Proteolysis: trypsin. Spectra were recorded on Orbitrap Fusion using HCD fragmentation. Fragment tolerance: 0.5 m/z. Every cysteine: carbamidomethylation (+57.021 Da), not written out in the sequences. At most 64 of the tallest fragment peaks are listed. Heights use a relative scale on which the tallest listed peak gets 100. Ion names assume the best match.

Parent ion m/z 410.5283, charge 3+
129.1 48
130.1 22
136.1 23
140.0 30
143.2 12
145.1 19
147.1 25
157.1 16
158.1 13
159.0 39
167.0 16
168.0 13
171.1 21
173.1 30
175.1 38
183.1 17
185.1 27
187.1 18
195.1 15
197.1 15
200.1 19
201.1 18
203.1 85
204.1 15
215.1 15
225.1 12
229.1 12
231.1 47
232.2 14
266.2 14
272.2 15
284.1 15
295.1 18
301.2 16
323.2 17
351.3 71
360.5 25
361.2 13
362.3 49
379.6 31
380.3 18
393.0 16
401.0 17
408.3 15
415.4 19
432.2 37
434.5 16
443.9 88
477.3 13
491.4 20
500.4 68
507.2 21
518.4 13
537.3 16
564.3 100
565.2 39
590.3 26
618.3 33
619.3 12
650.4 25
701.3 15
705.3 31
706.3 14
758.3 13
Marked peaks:
* 157.1 = y1-H2O
* 175.1 = y1
* 203.1 = a2
* 215.1 = y2-NH3
* 231.1 = b2
* 301.2 = y3-H2O
* 351.3 = y7++
* 362.3 = b8++
* 379.6 = y8++
* 415.4 = y9++
* 443.9 = y10++
* 500.4 = y11++
* 507.2 = y5
* 564.3 = y6
* 565.2 = y6 13C
* 701.3 = y7
* 758.3 = y8
Sequences that fit:
* TELGAGHGGMSGR (0.99)
Modified residues: none | Formula: C48H80N18O18S | Theoretical neutral mass: 1228.5619 Da | Precursor mass error: +1.0 ppm | Intensity explained: 44% | Bond coverage: 8 of 12 | Observed mass: 1228.563 Da | Order taken from the database: T1-E2, G9-G12